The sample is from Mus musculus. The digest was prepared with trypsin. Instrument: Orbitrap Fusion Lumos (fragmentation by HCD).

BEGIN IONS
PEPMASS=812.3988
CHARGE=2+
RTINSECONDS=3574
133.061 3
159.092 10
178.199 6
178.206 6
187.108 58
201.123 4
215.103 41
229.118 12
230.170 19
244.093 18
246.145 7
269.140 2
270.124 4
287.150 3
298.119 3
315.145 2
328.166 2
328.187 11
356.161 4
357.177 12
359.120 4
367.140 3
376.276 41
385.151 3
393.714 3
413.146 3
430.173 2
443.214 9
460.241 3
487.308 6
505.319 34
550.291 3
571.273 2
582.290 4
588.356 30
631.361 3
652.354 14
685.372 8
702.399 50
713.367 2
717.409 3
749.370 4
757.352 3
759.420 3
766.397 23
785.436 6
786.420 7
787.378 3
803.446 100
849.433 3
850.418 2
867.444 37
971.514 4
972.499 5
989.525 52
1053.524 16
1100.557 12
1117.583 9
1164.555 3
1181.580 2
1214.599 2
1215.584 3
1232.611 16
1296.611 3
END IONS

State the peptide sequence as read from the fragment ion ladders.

The precursor is at m/z 812.3988, its charge is 2+, and its neutral mass is 1622.783 Da.

Reading the y ions from the C-terminus, with water plus a proton (19.018) as the start:
y1 376.276: +357.258 = K(+229.16)
y2 505.319: +129.043 = E
y3 652.354: +147.035 = M(+15.99)
y4 766.397: +114.043 = N
y5 867.444: +101.047 = T
y6 1053.524: +186.080 = W
y7 1181.580: +128.056 = Q
y8 1296.611: +115.031 = D
Remaining mass between the last y ion and MH+: 327.18 = a gap that this step does not resolve

Take a proton (1.007) as the start and read the b series from the N-terminus:
b2 215.103: +214.096 = a gap that may be D + V (this step gives no order)
b3 328.187: +113.084 = L/I
b4 443.214: +115.027 = D
b5 571.273: +128.059 = Q
b6 757.352: +186.079 = W

These steps get as far as <214.096>LDQWTNM[Oxidation]EK[TMT6plex], leaving the gaps open. Any L could be I.

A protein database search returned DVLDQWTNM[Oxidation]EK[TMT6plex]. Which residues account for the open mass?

214.096 Da is DV, whose residues add up to 214.095.
Peptide mass: 1622.781 Da (calculated).

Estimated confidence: 99%
Marked peaks:
immonium W 159.092
a2 187.108
LD-CO internal 201.123
b2 215.103
LD internal 229.118
tag ion 230.170
DQ internal 244.093
QW-CO internal 287.150
QW internal 315.145
b3 328.187
LDQ internal 357.177
y1 376.276
DQW internal 430.173
b4 443.214
y2-H2O 487.308
y2 505.319
b5 571.273
y7-H2O++ 582.290
y3-CH4SO 588.356
y3 652.354
y4-CH4SO 702.399
y4-NH3 749.370
b6 757.352
y4 766.397
y5-CH4SO 803.446
y5-H2O 849.433
y5-NH3 850.418
y5 867.444
y6-CH4SO 989.525
y6 1053.524
y7-CH4SO 1117.583
y7-NH3 1164.555
y7 1181.580
y8-CH4SO 1232.611
y8 1296.611